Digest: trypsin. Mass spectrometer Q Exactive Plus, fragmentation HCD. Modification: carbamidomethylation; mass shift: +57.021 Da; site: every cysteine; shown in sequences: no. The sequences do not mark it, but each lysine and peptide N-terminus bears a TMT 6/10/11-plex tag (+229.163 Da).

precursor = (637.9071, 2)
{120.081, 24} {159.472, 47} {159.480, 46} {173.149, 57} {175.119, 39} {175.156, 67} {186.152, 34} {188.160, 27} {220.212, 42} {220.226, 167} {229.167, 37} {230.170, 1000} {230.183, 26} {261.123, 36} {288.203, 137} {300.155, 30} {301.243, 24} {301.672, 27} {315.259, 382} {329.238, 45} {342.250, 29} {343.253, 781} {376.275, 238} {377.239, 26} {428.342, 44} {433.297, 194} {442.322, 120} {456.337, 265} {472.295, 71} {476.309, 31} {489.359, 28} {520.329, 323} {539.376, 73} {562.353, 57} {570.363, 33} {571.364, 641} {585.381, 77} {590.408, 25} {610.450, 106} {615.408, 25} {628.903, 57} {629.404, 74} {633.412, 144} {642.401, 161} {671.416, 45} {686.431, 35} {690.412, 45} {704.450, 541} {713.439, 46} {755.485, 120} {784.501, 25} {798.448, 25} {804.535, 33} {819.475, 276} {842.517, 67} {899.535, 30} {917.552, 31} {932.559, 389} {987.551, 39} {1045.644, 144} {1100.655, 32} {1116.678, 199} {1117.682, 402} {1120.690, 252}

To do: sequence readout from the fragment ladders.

Precursor m/z 637.9071, charge 2+, neutral mass 1273.800 Da.

y ions read from the C-terminal end; the starting point is water plus a proton (19.018):
y1 376.275: +357.257 = K(+229.16)
y2 433.297: +57.022 = G
y3 520.329: +87.032 = S
y4 633.412: +113.083 = L/I
y5 704.450: +71.038 = A
y6 819.475: +115.025 = D
y7 932.559: +113.084 = L/I
Step from the last y ion to MH+: 342.25 = L/I with the terminal +229.16

Series: b; read from: N-terminus; start: a proton (1.007):
b1 343.253: +342.246 = L/I with the terminal +229.16
b2 456.337: +113.084 = L/I
b3 571.364: +115.027 = D
b4 642.401: +71.037 = A
b5 755.485: +113.084 = L/I
b6 842.517: +87.032 = S
b7 899.535: +57.018 = G
From the last b ion to the whole peptide (MH+, less water): 357.26 = K(+229.16)

The assignment is IIDALSGK, and calculation gives its mass as 1273.801 Da. Telling L from I takes more than these masses.

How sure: high, 99%
Interpreted peaks:
- intact tag, 230.170
- internal IDA, 300.155
- a1, 315.259
- b1, 343.253
- y1, 376.275
- a2, 428.342
- y2, 433.297
- b2, 456.337
- y3, 520.329
- b3, 571.364
- prec-H2O++, 628.903
- prec-H2O++ M+1, 629.404
- y4, 633.412
- b4, 642.401
- y5, 704.450
- b5, 755.485
- y6, 819.475
- b6, 842.517
- b7, 899.535
- y7, 932.559